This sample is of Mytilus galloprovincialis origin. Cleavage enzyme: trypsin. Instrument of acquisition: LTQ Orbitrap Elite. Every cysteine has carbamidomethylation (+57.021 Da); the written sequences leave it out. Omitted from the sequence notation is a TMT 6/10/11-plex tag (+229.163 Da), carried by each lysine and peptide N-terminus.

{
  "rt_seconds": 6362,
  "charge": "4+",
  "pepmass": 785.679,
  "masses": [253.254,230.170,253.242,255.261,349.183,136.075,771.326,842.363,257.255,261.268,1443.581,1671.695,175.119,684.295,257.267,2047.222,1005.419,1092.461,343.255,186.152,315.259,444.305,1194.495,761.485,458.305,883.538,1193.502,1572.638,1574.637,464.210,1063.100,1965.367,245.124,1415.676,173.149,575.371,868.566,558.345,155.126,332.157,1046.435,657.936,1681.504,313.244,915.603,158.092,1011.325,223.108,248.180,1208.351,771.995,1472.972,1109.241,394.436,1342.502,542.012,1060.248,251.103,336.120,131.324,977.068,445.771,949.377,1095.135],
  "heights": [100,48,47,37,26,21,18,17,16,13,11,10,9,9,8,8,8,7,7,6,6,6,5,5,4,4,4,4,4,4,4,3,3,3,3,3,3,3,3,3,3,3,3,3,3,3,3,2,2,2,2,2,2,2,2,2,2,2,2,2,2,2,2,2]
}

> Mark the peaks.
y1 (175.12), y3 (349.18), y4 (464.21), y6 (684.30), y7 (771.33), y8 (842.36), y9 (1005.42), y10 (1092.46), y11 (1193.50), y14 (1572.64), b1 (343.26), b2 (444.31), b3 (558.35), b4 (915.60), b4^2 (458.31), y1-NH3 (158.09), y2-NH3 (245.12), y3-NH3 (332.16), a1 (315.26), int(GYD) (336.12), Imm-Y (136.08), intact tag (230.17)

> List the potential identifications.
{"LTNKPVKVESYTSYASGYDSSR": "confident, 99%"}

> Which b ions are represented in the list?
b1, b2, b3 and b4.

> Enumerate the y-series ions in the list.
y1, y3, y4, y6, y7, y8, y9, y10, y11 and y14.

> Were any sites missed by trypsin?
Number missed: 1, directly after K7.